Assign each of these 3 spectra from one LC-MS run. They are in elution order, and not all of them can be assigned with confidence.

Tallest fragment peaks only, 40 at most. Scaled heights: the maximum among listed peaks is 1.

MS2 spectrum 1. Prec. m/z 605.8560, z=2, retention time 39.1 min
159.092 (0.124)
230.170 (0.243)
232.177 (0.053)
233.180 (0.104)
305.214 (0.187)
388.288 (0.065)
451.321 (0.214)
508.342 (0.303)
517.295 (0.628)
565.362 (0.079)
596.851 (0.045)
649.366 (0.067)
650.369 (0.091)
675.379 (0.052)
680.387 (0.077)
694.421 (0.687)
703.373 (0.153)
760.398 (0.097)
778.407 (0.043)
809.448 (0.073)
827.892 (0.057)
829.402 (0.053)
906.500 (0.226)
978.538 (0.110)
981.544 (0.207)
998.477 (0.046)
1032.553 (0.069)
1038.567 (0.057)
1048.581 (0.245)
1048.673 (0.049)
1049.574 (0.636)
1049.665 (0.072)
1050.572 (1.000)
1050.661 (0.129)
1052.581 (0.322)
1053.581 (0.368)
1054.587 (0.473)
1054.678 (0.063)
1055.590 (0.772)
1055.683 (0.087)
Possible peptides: not identified

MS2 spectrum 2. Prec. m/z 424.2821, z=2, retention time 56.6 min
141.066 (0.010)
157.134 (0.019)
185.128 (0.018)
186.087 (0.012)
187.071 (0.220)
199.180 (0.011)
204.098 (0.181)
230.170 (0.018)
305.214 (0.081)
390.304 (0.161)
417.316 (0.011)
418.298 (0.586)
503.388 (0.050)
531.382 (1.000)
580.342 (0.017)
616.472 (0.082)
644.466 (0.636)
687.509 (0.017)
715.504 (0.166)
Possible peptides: no reliable match

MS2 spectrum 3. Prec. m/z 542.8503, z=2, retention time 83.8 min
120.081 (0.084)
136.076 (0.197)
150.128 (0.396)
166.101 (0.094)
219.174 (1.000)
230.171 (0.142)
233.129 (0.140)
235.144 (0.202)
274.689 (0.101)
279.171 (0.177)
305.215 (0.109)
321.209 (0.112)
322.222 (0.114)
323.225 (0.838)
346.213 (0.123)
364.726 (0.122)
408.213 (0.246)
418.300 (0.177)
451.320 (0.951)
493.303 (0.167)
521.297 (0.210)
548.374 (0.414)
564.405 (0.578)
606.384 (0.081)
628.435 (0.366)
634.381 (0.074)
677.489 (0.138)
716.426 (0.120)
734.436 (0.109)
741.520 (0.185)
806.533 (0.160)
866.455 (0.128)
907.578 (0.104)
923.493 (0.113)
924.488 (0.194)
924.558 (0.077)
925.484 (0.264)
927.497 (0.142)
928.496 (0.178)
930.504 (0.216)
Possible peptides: unidentified

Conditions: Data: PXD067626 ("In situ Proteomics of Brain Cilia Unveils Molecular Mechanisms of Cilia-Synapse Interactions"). Biological source: Mus musculus. The digest was prepared with trypsin. Peptide fragmentation: HCD.